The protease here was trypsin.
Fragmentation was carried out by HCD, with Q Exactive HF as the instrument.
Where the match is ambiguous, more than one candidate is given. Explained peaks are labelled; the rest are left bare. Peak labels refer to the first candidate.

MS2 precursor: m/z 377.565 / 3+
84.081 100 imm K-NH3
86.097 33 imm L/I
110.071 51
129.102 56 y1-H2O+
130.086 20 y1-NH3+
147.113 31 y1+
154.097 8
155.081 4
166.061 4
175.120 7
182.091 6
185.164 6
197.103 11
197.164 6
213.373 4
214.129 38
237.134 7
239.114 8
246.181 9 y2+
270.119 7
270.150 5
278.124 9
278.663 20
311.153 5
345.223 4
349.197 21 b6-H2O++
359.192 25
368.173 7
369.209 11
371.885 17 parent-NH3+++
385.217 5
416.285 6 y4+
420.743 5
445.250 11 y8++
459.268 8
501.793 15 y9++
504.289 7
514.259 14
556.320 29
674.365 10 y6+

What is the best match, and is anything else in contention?
1. KLSKEEAVVK	confident, 99%

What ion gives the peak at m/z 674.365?
You are looking at y6+ at m/z 674.365, which corresponds to the last 6 residues (EEAVVK), charge 1+.

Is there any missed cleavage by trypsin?
2 in total, after K1 and K4.

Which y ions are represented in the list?
y1, y2, y4, y6, y8 and y9.